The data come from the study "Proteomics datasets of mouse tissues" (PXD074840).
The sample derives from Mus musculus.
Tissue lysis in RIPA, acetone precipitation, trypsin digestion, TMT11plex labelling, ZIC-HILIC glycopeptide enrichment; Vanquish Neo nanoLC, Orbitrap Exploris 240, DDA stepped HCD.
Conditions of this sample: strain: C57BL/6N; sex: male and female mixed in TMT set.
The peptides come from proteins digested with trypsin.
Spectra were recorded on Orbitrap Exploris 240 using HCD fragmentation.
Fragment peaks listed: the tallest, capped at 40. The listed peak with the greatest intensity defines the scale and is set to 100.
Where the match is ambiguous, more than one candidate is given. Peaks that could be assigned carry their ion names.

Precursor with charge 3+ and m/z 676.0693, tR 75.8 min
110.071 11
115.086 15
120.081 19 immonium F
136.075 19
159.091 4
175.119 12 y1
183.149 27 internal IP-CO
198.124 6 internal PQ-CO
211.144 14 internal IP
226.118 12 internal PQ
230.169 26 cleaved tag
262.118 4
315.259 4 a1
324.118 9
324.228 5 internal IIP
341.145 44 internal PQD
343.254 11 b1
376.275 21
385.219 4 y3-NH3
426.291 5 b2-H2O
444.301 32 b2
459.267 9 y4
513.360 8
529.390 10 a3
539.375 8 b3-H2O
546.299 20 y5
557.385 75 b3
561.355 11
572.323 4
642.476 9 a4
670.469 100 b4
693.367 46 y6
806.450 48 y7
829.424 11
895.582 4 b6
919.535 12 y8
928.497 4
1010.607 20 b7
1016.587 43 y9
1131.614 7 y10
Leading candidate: [TMT6plex]-LTIIPQDPILFSGNLR
Match probability: 99%
Modifications: a TMT 6/10/11-plex tag on the N-terminus | Elemental formula: C91[13C]4H157N22[15N]O25 | Error: +1.7 ppm | Matched intensity: 84% | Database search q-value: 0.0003 | Stretches of unproven order: P5-Q6, G13-L15